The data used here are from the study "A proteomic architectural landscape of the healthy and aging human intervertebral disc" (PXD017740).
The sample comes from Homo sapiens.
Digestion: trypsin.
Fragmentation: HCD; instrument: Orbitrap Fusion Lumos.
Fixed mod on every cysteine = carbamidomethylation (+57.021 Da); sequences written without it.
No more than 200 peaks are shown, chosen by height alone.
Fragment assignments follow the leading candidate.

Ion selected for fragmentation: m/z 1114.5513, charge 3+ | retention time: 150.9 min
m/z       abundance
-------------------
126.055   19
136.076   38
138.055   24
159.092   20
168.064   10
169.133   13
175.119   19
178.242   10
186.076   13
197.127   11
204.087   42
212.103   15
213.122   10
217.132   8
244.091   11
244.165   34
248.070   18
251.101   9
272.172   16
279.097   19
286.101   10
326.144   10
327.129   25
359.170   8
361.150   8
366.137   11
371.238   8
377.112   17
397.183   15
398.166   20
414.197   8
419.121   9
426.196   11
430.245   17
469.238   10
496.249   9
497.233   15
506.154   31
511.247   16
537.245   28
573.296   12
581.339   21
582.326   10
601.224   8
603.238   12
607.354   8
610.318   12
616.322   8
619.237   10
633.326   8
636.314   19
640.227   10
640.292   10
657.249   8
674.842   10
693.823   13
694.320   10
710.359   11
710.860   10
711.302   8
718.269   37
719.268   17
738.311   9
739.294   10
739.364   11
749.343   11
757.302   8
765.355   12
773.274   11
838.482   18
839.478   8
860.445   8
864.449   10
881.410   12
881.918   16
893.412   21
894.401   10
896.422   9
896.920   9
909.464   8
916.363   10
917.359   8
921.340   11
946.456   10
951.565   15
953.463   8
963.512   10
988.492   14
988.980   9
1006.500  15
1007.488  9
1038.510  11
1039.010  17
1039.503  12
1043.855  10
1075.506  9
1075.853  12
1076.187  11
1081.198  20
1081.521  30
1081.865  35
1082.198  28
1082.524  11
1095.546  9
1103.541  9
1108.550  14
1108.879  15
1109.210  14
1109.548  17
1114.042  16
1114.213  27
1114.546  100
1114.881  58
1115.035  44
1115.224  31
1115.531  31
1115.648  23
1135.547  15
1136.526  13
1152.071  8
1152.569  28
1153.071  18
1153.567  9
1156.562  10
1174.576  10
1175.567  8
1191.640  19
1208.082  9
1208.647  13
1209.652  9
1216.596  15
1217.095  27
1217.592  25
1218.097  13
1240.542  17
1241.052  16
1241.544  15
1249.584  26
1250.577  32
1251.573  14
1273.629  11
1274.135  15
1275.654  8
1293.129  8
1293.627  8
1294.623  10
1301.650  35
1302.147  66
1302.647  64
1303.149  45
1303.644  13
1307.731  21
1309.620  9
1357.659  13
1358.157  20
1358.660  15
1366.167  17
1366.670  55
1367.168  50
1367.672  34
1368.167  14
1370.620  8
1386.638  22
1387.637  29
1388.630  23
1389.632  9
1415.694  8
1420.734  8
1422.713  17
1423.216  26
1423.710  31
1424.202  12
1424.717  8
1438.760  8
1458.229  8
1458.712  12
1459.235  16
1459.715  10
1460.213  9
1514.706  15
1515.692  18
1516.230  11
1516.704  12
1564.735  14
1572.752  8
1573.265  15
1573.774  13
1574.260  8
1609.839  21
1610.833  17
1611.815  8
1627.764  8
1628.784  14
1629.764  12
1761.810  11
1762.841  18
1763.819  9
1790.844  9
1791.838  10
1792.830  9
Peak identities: 175.119 [y1] | 537.245 [y5] | 636.314 [y6] | 765.355 [y7] | 893.412 [y8] | 1006.500 [y9] | 1135.547 [y10] | 1249.584 [y11] | 1386.638 [y12] | 693.823 [y12 2+] | 1514.706 [y13] | 1627.764 [y14] | 1790.844 [y15] | 1152.569 [y20 2+] | 1217.095 [y21 2+] | 1273.629 [y22 2+] | 1302.147 [y23 2+] | 1366.670 [y24 2+] | 1458.712 [y26 2+] | 1516.230 [y27 2+] | 1081.521 [y29 3+] | 197.127 [b2] | 426.196 [b4] | 497.233 [b5] | 610.318 [b6] | 739.364 [b7] | 909.464 [b9] | 1038.510 [b10] | 988.492 [y9-H2O] | 749.343 [y13-NH3 2+] | 1208.082 [y21-H2O 2+] | 1293.129 [y23-H2O 2+] | 1357.659 [y24-H2O 2+] | 1564.735 [y28-NH3 2+] | 1136.526 [b11-NH3] | 1095.546 [b20-NH3 2+] | 1216.596 [b22-NH3 2+] | 1422.713 [b26-H2O 2+] | 169.133 [a2] | 469.238 [a5] | 582.326 [a6] | 1108.550 [precursor-H2O 3+] | 1114.546 [precursor 3+] | 327.129 [internal PNN(deam)] | 398.166 [internal PNN(deam)A] | 414.197 [internal NN(deam)AL] | 640.292 [internal PNN(deam)ALE] | 136.076 [Imm-Y] | 694.320 [y12 2+ isotope] | 1081.865 [y29 3+ isotope] | 1082.198 [y29 3+ 2nd isotope] | 1082.524 [y29 3+ 3rd isotope] | 1108.879 [precursor-H2O 3+ isotope] | 1109.210 [precursor-H2O 3+ 2nd isotope] | 1109.548 [precursor-H2O 3+ 3rd isotope] | 1114.881 [precursor 3+ isotope] | 1115.224 [precursor 3+ 2nd isotope] | 1153.071 [y20 2+ isotope] | 1153.567 [y20 2+ 2nd isotope] | 1217.592 [y21 2+ isotope] | 1218.097 [y21 2+ 2nd isotope] | 1274.135 [y22 2+ isotope] | 1293.627 [y23-H2O 2+ isotope] | 1302.647 [y23 2+ isotope] | 1303.149 [y23 2+ 2nd isotope] | 1303.644 [y23 2+ 3rd isotope] | 1358.157 [y24-H2O 2+ isotope] | 1358.660 [y24-H2O 2+ 2nd isotope] | 1367.168 [y24 2+ isotope] | 1367.672 [y24 2+ 2nd isotope] | 1368.167 [y24 2+ 3rd isotope] | 1387.637 [y12 isotope] | 1388.630 [y12 2nd isotope] | 1389.632 [y12 3rd isotope] | 1423.216 [b26-H2O 2+ isotope] | 1423.710 [b26-H2O 2+ 2nd isotope] | 1424.202 [b26-H2O 2+ 3rd isotope] | 1791.838 [y15 isotope] | 1792.830 [y15 2nd isotope]
Match: VPNN(deam)ALEGLEN(deam)LTALYLQHNEIQEVGSSMR
Confidence: possible
Could also be: VPN(deam)NALEGLEN(deam)LTALYLQHNEIQEVGSSMR (unlikely); VPNN(deam)ALEGLENLTALYLQHNEIQEVGSSMR selected as M+1 (unlikely); VPNN(deam)ALEGLENLTALYLQ(deam)HNEIQEVGSSMR (unlikely)
From protein: Fibromodulin (FMOD, Q06828) | Protein positions: 191-220 | Taxon: Homo sapiens